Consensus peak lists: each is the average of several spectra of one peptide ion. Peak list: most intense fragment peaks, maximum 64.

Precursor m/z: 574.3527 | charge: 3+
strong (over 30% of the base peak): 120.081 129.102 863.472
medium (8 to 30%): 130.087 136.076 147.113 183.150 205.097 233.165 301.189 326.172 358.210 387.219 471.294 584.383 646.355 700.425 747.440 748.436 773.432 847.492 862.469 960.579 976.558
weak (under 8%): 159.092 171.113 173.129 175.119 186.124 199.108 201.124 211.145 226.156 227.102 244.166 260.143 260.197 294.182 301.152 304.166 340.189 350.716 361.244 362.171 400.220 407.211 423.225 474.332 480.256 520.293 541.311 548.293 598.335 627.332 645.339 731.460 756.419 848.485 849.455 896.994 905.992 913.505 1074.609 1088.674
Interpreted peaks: 120.081 [immonium F], 129.102 [y(1)-H2O], 130.087 [y(1)-NH3], 147.113 [y(1)], 260.143 [b(2)], 260.197 [y(2)], 340.189 [int(PEI)], 350.716 [y(6)²⁺], 358.210 [int(LFP)], 361.244 [y(3)], 407.211 [b(3)], 474.332 [y(4)], 520.293 [b(4)], 700.425 [y(6)], 731.460 [y(12)²⁺], 847.492 [y(7)], 848.485 [y(7) 13C], 960.579 [y(8)], 1088.674 [y(9)]
Interpretation: MKFIIKLFPEITIK
Match confidence: high
Formula: C85H141N17O18S | Theoretical neutral mass: 1720.0361 Da | Protein match: tRNA sulfurtransferase (thiI, P77718) | Residues: 1-14 | Organism: Escherichia coli

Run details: The analysed material came from Escherichia coli. MS/MS fragmentation: HCD.